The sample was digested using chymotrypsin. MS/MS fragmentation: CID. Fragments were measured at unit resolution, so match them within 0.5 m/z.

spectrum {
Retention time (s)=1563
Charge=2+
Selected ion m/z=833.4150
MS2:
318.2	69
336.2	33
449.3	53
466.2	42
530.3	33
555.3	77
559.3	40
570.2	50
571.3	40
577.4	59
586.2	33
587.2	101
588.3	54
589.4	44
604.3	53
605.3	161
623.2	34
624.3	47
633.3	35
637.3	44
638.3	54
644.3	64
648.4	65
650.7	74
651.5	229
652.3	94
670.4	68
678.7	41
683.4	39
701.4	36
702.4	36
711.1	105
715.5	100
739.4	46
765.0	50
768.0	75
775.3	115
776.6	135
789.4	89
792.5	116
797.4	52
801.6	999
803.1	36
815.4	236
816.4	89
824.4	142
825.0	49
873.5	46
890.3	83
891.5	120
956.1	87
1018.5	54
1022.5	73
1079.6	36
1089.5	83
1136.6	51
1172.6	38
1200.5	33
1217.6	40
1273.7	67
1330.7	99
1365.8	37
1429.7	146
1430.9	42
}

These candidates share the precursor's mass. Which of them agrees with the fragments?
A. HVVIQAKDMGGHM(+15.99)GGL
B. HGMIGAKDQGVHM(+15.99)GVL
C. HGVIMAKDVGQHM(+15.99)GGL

Candidate A.

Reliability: 99%
Ions assigned: y5 (530.3), y6 (587.2), y7 (644.3), y8 (775.3), y9 (890.3), y10 (1018.5), y11 (1089.5), y12 (1217.6), y13 (1330.7), y14 (1429.7), y14++ (715.5), y15++ (765.0), b3 (336.2), b4 (449.3), b5 (577.4), b6 (648.4), b7 (776.6), b8 (891.5), b9 (1022.5), b10 (1079.6), b11 (1136.6), b12 (1273.7), b13++ (711.1), y6-NH3 (570.2), y12-NH3 (1200.5), b3-H2O (318.2), b5-H2O (559.3), b8-H2O (873.5), prec-H2O++ (824.4), y14 isotope (1430.9)